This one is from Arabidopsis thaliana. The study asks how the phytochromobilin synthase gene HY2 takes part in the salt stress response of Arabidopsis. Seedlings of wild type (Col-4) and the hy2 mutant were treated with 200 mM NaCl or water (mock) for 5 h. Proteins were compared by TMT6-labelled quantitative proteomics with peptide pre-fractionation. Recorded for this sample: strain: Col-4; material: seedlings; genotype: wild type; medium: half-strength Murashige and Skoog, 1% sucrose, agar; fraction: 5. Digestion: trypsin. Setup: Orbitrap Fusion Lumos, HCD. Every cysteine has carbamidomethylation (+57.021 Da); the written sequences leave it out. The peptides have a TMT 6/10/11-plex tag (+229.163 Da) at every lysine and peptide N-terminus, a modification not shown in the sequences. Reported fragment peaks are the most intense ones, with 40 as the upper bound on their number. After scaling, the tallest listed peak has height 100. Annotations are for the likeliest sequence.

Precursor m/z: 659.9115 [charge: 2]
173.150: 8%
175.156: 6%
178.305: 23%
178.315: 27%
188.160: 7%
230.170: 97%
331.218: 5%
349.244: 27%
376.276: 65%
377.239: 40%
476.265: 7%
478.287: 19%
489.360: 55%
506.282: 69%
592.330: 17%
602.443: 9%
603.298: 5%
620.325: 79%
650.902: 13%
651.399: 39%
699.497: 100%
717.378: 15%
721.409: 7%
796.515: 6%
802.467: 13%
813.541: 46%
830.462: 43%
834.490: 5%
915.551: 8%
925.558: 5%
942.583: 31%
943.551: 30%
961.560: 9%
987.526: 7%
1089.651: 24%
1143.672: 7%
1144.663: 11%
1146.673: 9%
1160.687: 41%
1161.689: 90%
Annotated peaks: [(230.17, "tag ion"), (349.24, "a1"), (376.28, "y1"), (377.24, "b1"), (478.29, "a2"), (489.36, "y2"), (506.28, "b2"), (592.33, "a3"), (602.44, "y3"), (603.30, "b3-NH3"), (620.33, "b3"), (650.90, "precursor-H2O^2"), (651.40, "precursor-NH3^2"), (699.50, "y4"), (717.38, "b4"), (796.52, "y5-NH3"), (802.47, "a5"), (813.54, "y5"), (830.46, "b5"), (915.55, "a6"), (925.56, "y6-NH3"), (942.58, "y6"), (943.55, "b6")]
Peptide matches:
* FENPILK - 99%
Modified residues: only the fixed ones; Calculated mass: 1317.8062 Da; Share of listed intensity explained: 74%; Cleavages seen: 6 of 6